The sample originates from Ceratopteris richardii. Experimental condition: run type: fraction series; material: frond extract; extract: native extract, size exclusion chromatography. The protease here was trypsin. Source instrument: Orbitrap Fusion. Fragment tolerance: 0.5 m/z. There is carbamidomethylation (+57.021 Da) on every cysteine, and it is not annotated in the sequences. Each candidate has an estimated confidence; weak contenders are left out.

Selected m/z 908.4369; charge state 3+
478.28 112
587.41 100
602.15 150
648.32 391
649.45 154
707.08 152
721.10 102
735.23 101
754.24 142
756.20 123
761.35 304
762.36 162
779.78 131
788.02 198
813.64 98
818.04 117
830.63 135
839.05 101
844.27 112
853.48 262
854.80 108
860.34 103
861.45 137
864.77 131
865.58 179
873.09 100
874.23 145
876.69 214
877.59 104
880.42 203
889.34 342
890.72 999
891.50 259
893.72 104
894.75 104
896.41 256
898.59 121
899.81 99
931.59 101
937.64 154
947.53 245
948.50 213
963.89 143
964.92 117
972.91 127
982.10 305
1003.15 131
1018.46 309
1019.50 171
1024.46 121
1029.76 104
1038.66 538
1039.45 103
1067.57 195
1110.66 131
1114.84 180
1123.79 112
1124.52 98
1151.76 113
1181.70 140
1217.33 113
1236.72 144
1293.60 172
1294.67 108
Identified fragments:
478.28  y4
648.32  y6 +GL
761.35  y7 +I
860.34  y8 +V
947.53  y9 +S
1018.46  y10 +A
1236.72  y12 +SM
1293.60  y13 +G
854.80  y17^2+
890.72  y18^2+ +A
788.02  b16^2+
853.48  b17^2+ +M
889.34  b18^2+ +A
982.10  b20^2+ +SV
1038.66  b21^2+ +I
1123.79  b23^2+ +GL
649.45  y6 iso1
762.36  y7 iso1
1019.50  y10 iso1
1294.67  y13 iso1
Proposed peptide: LRGEAM[Oxidation]QAAADATQGSMASVIGLDSEK, probability 95%
Mods: oxidation on M6
Precursor mass error: -0.5 ppm
Cleavages seen: 11 of 26
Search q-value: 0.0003
Measured neutral mass: 2722.289 Da